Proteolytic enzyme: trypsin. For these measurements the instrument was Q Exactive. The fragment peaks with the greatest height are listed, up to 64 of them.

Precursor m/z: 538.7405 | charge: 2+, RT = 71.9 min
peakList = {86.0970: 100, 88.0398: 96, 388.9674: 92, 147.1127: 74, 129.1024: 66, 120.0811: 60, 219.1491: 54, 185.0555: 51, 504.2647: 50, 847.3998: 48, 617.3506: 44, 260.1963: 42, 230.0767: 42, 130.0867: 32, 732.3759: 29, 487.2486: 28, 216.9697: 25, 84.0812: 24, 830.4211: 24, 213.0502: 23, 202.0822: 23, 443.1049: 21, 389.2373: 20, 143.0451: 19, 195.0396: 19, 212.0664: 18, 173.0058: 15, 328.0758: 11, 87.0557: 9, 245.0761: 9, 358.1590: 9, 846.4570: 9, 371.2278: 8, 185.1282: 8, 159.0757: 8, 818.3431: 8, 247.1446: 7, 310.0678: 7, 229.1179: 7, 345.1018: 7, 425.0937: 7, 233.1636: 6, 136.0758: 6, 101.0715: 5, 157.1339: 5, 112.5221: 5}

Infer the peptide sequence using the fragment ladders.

The precursor sits at m/z 538.7405 with charge 2+, so the neutral mass is 1075.466 Da.

y series | from C-terminus | start H2O + H+ (19.018):
y1 147.1127: +128.0949 = K
y2 260.1963: +113.0836 = L/I
y3 389.2373: +129.0410 = E
y4 504.2647: +115.0274 = D
y5 617.3506: +113.0859 = L/I
y6 732.3759: +115.0253 = D
y7 847.3998: +115.0239 = D
Taking the last y ion from MH+ leaves 229.07 = a gap that could be D + N

b ions in order from the N-terminus, measured from a proton (1.007):
b2 230.0767: +229.0694 = a gap that could be D + N
b3 345.1018: +115.0251 = D

What the steps support is [229.0694 Da]DDLDELK; they leave the rest open. Leu and Ile weigh the same, so both are written L.

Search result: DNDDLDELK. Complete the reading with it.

229.0694 Da is DN, whose residues add up to 229.070.
Total: 1075.467 Da calculated, 1075.466 Da from the precursor.

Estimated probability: 99%
Assigned peaks:
147.1127 → y1 +K
260.1963 → y2 +L
389.2373 → y3 +E
504.2647 → y4 +D
617.3506 → y5 +L
732.3759 → y6 +D
847.3998 → y7 +D
230.0767 → b2 +DN
345.1018 → b3 +D
129.1024 → y1-H2O
130.0867 → y1-NH3
371.2278 → y3-H2O
212.0664 → b2-H2O
213.0502 → b2-NH3
328.0758 → b3-NH3
443.1049 → b4-NH3
88.0398 → a1
202.0822 → a2
229.1179 → int(DL)
245.0761 → int(DE)
358.1590 → int(LDE)
84.0812 → immonium K-NH3
86.0970 → immonium L/I
87.0557 → immonium N